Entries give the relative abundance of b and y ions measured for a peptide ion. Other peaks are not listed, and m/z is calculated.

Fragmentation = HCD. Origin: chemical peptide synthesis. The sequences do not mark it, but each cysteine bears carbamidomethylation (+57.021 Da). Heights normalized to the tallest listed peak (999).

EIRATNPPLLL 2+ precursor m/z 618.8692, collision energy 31
m=132.102 h=40 y(1)
m=245.186 h=350 y(2)
m=343.185 h=70 b(6)++
m=391.711 h=619 b(7)++
m=399.235 h=30 b(3)
m=440.238 h=639 b(8)++
m=455.323 h=40 y(4)
m=496.780 h=350 b(9)++
m=552.376 h=490 y(5)
m=571.320 h=40 b(5)
m=685.363 h=999 b(6)
m=782.416 h=60 b(7)
m=992.552 h=709 b(9)
m=1105.636 h=80 b(10)

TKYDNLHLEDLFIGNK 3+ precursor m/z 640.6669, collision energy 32
m=147.113 h=160 y(1)
m=230.150 h=350 b(2)
m=261.156 h=190 y(2)
m=318.177 h=500 y(3)
m=393.213 h=110 b(3)
m=431.261 h=230 y(4)
m=436.717 h=160 b(7)++
m=493.259 h=40 b(8)++
m=508.240 h=30 b(4)
m=557.780 h=50 b(9)++
m=578.330 h=140 y(5)
m=593.317 h=250 y(10)++
m=615.293 h=260 b(10)++
m=622.283 h=20 b(5)
m=649.859 h=30 y(11)++
m=671.836 h=130 b(11)++
m=691.414 h=130 y(6)
m=706.880 h=140 y(12)++
m=735.367 h=110 b(6)
m=745.370 h=80 b(12)++
m=764.394 h=160 y(13)++
m=806.441 h=150 y(7)
m=845.925 h=999 y(14)++
m=872.426 h=70 b(7)
m=909.973 h=40 y(15)++
m=935.483 h=300 y(8)
m=1048.567 h=340 y(9)
m=1185.626 h=160 y(10)
m=1342.664 h=20 b(11)
m=1489.732 h=30 b(12)

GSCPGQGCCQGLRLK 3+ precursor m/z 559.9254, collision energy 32
m=145.061 h=30 b(2)
m=147.113 h=30 y(1)
m=260.197 h=20 y(2)
m=305.091 h=20 b(3)
m=416.298 h=30 y(3)
m=437.750 h=10 y(7)++
m=546.276 h=70 y(9)++
m=586.404 h=70 y(5)
m=610.305 h=40 y(10)++
m=638.816 h=150 y(11)++
m=687.342 h=999 y(12)++
m=714.462 h=20 y(6)
m=767.358 h=60 y(13)++
m=874.493 h=40 y(7)
m=1091.545 h=70 y(9)
m=1276.625 h=30 y(11)

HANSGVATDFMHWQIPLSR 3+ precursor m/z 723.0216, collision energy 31
m=175.119 h=160 y(1)
m=209.103 h=999 b(2)
m=262.151 h=40 y(2)
m=319.156 h=30 b(7)++
m=323.146 h=70 b(3)
m=375.235 h=20 y(3)
m=410.178 h=50 b(4)
m=427.194 h=50 b(9)++
m=467.200 h=70 b(5)
m=472.288 h=959 y(4)
m=500.728 h=40 b(10)++
m=518.788 h=250 y(8)++
m=566.268 h=210 b(6)
m=584.308 h=40 y(9)++
m=585.372 h=380 y(5)
m=634.777 h=270 b(12)++
m=637.305 h=70 b(7)
m=657.842 h=150 y(10)++
m=713.430 h=659 y(6)
m=727.817 h=90 b(13)++
m=738.353 h=30 b(8)
m=765.880 h=90 y(12)++
m=791.846 h=130 b(14)++
m=801.398 h=130 y(13)++
m=848.388 h=80 b(15)++
m=850.932 h=40 y(14)++
m=853.380 h=320 b(9)
m=879.443 h=140 y(15)++
m=899.510 h=999 y(7)
m=922.959 h=110 y(16)++
m=979.981 h=240 y(17)++
m=1000.448 h=220 b(10)
m=1015.499 h=170 y(18)++
m=1036.569 h=420 y(8)
m=1131.489 h=390 b(11)
m=1167.609 h=110 y(9)
m=1268.548 h=30 b(12)
m=1314.678 h=70 y(10)
m=1429.704 h=60 y(11)
m=1530.752 h=110 y(12)
m=1601.789 h=90 y(13)

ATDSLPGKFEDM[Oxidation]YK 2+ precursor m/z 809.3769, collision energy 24
m=147.113 h=40 y(1)
m=173.092 h=40 b(2)
m=288.119 h=40 b(3)
m=310.176 h=40 y(2)
m=375.151 h=190 b(4)
m=457.212 h=110 y(3)
m=488.235 h=180 b(5)
m=565.763 h=320 y(9)++
m=572.238 h=40 y(4)
m=622.305 h=80 y(10)++
m=665.821 h=140 y(11)++
m=701.281 h=30 y(5)
m=723.334 h=100 y(12)++
m=770.404 h=20 b(8)
m=773.858 h=40 y(13)++
m=848.349 h=100 y(6)
m=917.473 h=20 b(9)
m=976.444 h=20 y(7)
m=1033.466 h=70 y(8)
m=1046.515 h=20 b(10)
m=1130.519 h=999 y(9)
m=1161.542 h=80 b(11)
m=1243.603 h=40 y(10)
m=1308.578 h=20 b(12)
m=1330.635 h=20 y(11)
m=1445.662 h=10 y(12)
m=1471.641 h=20 b(13)

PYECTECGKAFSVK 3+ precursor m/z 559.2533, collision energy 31
m=147.113 h=470 y(1)
m=246.181 h=120 y(2)
m=261.123 h=400 b(2)
m=333.213 h=170 y(3)
m=340.211 h=20 y(6)++
m=368.721 h=40 y(7)++
m=390.166 h=220 b(3)
m=448.737 h=200 y(8)++
m=480.282 h=130 y(4)
m=513.258 h=50 y(9)++
m=550.197 h=110 b(4)
m=551.319 h=300 y(5)
m=563.782 h=160 y(10)++
m=598.739 h=70 b(10)++
m=643.797 h=649 y(11)++
m=651.244 h=60 b(5)
m=679.414 h=60 y(6)
m=708.318 h=949 y(12)++
m=715.789 h=40 b(12)++
m=736.435 h=270 y(7)
m=765.324 h=10 b(13)++
m=780.287 h=100 b(6)
m=789.850 h=999 y(13)++
m=896.466 h=250 y(8)
m=940.318 h=30 b(7)
m=997.339 h=30 b(8)
m=1025.508 h=120 y(9)
m=1125.434 h=10 b(9)
m=1126.556 h=130 y(10)
m=1196.471 h=10 b(10)
m=1286.587 h=60 y(11)
m=1415.629 h=10 y(12)

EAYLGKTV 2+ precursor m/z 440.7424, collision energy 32
m=118.086 h=160 y(1)
m=201.087 h=330 b(2)
m=219.134 h=340 y(2)
m=259.171 h=40 y(5)++
m=340.703 h=30 y(6)++
m=347.229 h=160 y(3)
m=364.150 h=90 b(3)
m=404.250 h=999 y(4)
m=517.334 h=549 y(5)
m=680.398 h=210 y(6)

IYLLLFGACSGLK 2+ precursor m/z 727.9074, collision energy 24
m=147.113 h=30 y(1)
m=277.155 h=430 b(2)
m=317.218 h=20 y(3)
m=390.239 h=559 b(3)
m=404.250 h=40 y(4)
m=476.750 h=20 y(9)++
m=503.323 h=410 b(4)
m=564.281 h=80 y(5)
m=589.834 h=70 y(11)++
m=616.407 h=190 b(5)
m=635.318 h=100 y(6)
m=671.365 h=20 y(12)++
m=692.340 h=629 y(7)
m=763.475 h=110 b(6)
m=820.497 h=20 b(7)
m=839.408 h=999 y(8)
m=891.534 h=20 b(8)
m=952.492 h=619 y(9)
m=1065.576 h=370 y(10)
m=1178.660 h=290 y(11)
m=1341.724 h=20 y(12)

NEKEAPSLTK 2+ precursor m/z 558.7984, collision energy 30
m=147.113 h=320 y(1)
m=244.093 h=320 b(2)
m=248.160 h=420 y(2)
m=361.245 h=50 y(3)
m=372.188 h=60 b(3)
m=437.256 h=739 y(8)++
m=448.277 h=50 y(4)
m=485.746 h=50 b(9)++
m=501.230 h=170 b(4)
m=501.777 h=240 y(9)++
m=545.329 h=529 y(5)
m=572.267 h=200 b(5)
m=616.366 h=589 y(6)
m=745.409 h=999 y(7)
m=756.352 h=70 b(7)
m=869.436 h=130 b(8)
m=873.504 h=649 y(8)
m=970.484 h=100 b(9)
m=1002.547 h=50 y(9)

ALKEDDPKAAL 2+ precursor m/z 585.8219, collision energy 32
m=132.102 h=90 y(1)
m=185.128 h=100 b(2)
m=203.139 h=130 y(2)
m=274.176 h=40 y(3)
m=313.223 h=50 b(3)
m=402.271 h=60 y(4)
m=442.266 h=160 b(4)
m=449.237 h=70 b(8)++
m=484.756 h=220 b(9)++
m=493.761 h=519 y(9)++
m=499.324 h=999 y(5)
m=520.275 h=150 b(10)++
m=550.303 h=80 y(10)++
m=557.293 h=90 b(5)
m=614.351 h=50 y(6)
m=672.320 h=759 b(6)
m=729.378 h=100 y(7)
m=769.373 h=40 b(7)
m=858.420 h=260 y(8)
m=897.468 h=90 b(8)
m=968.505 h=70 b(9)
m=986.515 h=210 y(9)
m=1039.542 h=20 b(10)

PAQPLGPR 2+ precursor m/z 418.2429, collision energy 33
m=169.097 h=200 b(2)
m=175.119 h=90 y(1)
m=270.169 h=30 y(5)++
m=272.172 h=30 y(2)
m=297.156 h=170 b(3)
m=329.193 h=130 y(3)
m=442.277 h=80 y(4)
m=539.330 h=999 y(5)
m=667.389 h=240 y(6)
m=738.426 h=390 y(7)